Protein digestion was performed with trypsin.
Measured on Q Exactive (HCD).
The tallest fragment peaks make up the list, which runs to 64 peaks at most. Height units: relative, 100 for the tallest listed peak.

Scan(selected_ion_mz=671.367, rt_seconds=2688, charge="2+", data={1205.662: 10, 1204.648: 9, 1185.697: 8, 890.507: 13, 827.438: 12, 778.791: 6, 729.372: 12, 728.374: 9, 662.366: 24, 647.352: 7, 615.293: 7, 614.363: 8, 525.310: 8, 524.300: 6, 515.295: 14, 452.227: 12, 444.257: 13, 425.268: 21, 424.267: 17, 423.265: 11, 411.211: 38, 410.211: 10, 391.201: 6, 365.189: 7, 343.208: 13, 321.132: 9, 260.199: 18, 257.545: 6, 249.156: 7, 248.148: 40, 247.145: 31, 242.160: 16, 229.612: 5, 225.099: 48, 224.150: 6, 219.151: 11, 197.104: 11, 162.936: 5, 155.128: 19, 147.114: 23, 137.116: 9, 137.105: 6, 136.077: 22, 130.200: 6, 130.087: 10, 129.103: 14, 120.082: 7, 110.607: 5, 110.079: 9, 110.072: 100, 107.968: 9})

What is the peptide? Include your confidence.
- HSNLYLVATTSK[Label:13C(6)15N(2)] (prob. 99%)

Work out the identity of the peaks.
155.128: y(1), 242.160: y(2), 343.208: y(3), 444.257: y(4), 515.295: y(5), 614.363: y(6), 890.507: y(8), 225.099: b(2), 452.227: b(4), 615.293: b(5), 728.374: b(6), 827.438: b(7), 137.116: y(1)-H2O, 224.150: y(2)-H2O, 321.132: b(3)-H2O, 197.104: a(2), 662.366: precursor-H2O++, 391.201: internal NLY, 110.072: imm(H), 136.077: imm(Y)